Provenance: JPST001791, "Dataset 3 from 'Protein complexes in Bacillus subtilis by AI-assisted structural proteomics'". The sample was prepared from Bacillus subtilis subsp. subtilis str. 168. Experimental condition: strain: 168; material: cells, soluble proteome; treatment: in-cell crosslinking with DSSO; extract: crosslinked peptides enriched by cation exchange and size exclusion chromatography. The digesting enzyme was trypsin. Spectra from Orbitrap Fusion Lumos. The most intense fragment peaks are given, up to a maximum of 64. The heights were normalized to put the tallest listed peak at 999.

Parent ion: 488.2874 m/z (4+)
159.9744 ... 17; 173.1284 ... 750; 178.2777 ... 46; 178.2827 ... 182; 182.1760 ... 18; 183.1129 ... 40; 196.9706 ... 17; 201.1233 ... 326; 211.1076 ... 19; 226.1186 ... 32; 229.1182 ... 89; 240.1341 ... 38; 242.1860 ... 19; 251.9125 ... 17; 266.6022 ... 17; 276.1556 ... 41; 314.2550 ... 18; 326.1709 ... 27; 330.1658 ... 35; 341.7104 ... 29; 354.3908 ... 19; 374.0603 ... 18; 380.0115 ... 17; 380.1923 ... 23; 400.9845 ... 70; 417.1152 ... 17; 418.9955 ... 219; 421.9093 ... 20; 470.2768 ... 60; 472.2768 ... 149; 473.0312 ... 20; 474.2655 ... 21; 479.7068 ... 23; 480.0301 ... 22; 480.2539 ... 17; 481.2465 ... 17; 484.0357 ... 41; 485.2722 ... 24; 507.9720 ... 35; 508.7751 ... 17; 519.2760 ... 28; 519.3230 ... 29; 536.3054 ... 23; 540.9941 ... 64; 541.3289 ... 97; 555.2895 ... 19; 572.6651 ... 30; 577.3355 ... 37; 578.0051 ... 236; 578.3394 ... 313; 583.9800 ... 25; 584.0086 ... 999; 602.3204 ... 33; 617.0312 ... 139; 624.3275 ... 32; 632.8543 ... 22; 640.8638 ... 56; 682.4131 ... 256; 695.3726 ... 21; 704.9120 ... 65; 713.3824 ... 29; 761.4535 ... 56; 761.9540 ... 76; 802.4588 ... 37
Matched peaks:
173.1284 → a2
183.1129 → b2-H2O
201.1233 → b2
211.1076 → int VE-H2O
229.1182 → int VE
242.1860 → int LK
276.1556 → y2
326.1709 → int PVE
330.1658 → b3
341.7104 → y6++
470.2768 → y12+++
472.2768 → y4
484.0357 → prec-NH3++++
485.2722 → int LKQD
507.9720 → y13+++
519.3230 → y9++
536.3054 → int PLPVE
540.9941 → y14+++
541.3289 → y14+++ M+1
584.0086 → y15+++
617.0312 → y16+++
640.8638 → y11++
682.4131 → y6
704.9120 → y12++
761.4535 → y13++
761.9540 → y13++ M+1
Proposed peptides:
1) TVEVLKQDLNKPLPVEK (99%)
Modifications: none | Molecular formula: C88H152N22O27 | Theoretical neutral mass: 1949.1197 Da | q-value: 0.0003 | Order not fixed by the main ion series: Q7-D8, L9-K11, P12-L13, P14-V15, E16-K17